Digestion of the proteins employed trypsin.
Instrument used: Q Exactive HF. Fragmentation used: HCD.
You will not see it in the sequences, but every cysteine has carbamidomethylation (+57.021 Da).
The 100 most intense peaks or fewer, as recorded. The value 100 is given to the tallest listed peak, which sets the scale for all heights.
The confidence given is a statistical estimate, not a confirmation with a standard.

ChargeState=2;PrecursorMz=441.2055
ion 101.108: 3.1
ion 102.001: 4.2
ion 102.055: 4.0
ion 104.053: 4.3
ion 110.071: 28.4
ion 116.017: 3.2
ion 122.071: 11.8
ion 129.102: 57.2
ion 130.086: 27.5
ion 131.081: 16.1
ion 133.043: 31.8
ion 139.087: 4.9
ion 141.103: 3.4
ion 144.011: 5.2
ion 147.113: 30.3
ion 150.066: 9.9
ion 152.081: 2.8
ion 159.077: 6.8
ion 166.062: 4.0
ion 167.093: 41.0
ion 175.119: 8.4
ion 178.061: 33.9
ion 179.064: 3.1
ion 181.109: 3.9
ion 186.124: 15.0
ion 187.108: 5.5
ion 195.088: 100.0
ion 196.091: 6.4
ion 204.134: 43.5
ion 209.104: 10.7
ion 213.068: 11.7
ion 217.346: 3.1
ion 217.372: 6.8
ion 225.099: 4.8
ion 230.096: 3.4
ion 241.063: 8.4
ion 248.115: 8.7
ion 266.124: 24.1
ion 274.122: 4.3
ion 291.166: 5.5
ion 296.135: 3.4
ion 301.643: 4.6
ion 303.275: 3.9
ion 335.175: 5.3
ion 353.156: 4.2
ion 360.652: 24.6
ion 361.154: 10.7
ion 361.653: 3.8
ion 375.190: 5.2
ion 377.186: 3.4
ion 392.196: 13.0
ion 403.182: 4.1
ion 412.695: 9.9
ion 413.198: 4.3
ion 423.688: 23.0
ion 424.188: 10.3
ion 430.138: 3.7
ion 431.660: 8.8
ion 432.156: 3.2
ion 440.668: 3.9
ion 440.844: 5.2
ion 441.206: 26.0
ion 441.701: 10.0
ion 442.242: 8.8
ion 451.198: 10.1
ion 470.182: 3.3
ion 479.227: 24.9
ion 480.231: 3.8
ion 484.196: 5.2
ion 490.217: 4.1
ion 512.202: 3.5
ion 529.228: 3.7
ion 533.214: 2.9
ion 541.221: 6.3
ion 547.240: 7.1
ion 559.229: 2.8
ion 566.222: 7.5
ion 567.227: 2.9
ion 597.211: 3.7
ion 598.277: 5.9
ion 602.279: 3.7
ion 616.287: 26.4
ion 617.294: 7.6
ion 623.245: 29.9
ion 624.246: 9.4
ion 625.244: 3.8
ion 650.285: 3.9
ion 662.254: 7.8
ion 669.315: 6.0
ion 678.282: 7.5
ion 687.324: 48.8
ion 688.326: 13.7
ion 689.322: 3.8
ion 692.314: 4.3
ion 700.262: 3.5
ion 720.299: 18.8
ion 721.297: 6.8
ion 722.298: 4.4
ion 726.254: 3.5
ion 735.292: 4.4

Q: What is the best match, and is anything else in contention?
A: {"GHAHSGMGK": "almost certain"}

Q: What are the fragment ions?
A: b2 = 195.09, y1-H2O = 129.10, y7 = 687.32, y2 = 204.13, a2 = 167.09, y1 = 147.11, H immonium = 110.07, y1-NH3 = 130.09, y6 = 616.29, precursor^2 = 441.21, y5 = 479.23, b3 = 266.12, y2-H2O = 186.12, y7 M+1 = 688.33, y4 = 392.20, int HA = 209.10, y8^2 = 412.70, b3-H2O = 248.12, y6 M+1 = 617.29, b7 = 678.28, b6 = 547.24, b2 M+1 = 196.09, y7-H2O = 669.32, y6-H2O = 598.28, y2-NH3 = 187.11, y3 = 335.18, a4 = 375.19, int HS = 225.10, b8 = 735.29, M immonium = 104.05, y8^2 M+1 = 413.20, b6^2 = 274.12, int AHSG = 353.16, b5 = 490.22, b4 = 403.18, a7 = 650.29, int HA-CO = 181.11, y5 M+1 = 480.23, b6-H2O = 529.23, int AHS = 296.14, K immonium = 101.11

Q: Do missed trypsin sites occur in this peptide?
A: No missed sites.